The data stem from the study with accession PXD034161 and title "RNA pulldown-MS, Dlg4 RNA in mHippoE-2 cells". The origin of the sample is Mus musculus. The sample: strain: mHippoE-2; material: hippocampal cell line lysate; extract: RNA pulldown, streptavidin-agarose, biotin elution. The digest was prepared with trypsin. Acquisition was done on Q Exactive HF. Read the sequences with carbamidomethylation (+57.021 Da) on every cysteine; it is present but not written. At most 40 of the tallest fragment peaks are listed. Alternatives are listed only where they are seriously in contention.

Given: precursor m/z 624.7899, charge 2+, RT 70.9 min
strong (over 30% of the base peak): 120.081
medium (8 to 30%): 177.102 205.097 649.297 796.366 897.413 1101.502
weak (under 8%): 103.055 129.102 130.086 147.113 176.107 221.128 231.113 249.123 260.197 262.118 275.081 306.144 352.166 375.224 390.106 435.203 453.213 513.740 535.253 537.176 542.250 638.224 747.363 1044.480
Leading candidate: FGFTFNCDIK, 99%
PTMs: only the fixed ones | Calculated monoisotopic mass: 1247.5645 Da | Mass error: +0.6 ppm | Intensity explained: 96% | Protein: RNA 3'-terminal phosphate cyclase (RtcA, Q9D7H3) | Position in protein: 147-156 | Species: Mus musculus | Residues whose order the peaks leave open: none
Matched peaks:
* 120.081 = immonium F
* 129.102 = y1-H2O
* 130.086 = y1-NH3
* 147.113 = y1
* 177.102 = a2
* 205.097 = b2
* 221.128 = internal FT-CO
* 231.113 = internal FT-H2O
* 249.123 = internal FT
* 260.197 = y2
* 262.118 = internal FN
* 275.081 = internal NC
* 306.144 = internal GFT
* 352.166 = b3
* 375.224 = y3
* 390.106 = internal NCD
* 435.203 = b4-H2O
* 453.213 = b4
* 513.740 = y8-H2O^2
* 535.253 = y4
* 537.176 = internal FNCD
* 542.250 = y9-H2O^2
* 649.297 = y5
* 796.366 = y6
* 897.413 = y7
* 1044.480 = y8
* 1101.502 = y9